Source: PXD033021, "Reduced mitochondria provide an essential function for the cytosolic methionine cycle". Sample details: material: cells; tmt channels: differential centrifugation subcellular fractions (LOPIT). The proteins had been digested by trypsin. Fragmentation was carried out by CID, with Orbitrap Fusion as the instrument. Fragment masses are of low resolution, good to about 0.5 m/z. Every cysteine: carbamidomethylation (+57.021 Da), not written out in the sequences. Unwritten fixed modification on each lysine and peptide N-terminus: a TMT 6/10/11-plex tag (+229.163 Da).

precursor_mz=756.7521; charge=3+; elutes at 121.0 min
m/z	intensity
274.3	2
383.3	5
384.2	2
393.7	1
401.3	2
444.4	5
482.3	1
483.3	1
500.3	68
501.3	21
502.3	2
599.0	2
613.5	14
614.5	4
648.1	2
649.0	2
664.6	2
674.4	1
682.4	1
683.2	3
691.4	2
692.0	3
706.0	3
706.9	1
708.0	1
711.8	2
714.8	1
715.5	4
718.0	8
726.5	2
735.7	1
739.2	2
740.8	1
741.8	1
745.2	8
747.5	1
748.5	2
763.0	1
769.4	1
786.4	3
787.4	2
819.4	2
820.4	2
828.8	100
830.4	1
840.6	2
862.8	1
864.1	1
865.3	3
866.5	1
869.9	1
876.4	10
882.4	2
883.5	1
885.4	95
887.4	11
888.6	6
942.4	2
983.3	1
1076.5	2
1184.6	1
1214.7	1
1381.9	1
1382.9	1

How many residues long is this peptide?
Length: 18 residues.

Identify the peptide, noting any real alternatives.
TQQQATPTELTNLLPERV, very strong

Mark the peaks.
444.4 → b6++
500.3 → y4
501.3 → y4 isotope
599.0 → b9-H2O++
613.5 → y5
614.5 → y5 isotope
664.6 → b10++
691.4 → y12++
706.0 → b11-H2O++
715.5 → b4
726.5 → y6
786.4 → b5
787.4 → b5 isotope
828.8 → b13++
840.6 → y7
876.4 → b14-H2O++ or b14-NH3++
885.4 → b14++
887.4 → b6
1214.7 → b9

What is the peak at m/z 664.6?
Peak m/z 664.6 -> b10++: the first 10 residues (TQQQATPTEL), charge 2+.

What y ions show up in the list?
y4, y5, y6, y7 and y12.

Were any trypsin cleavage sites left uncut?
1 altogether: after R17.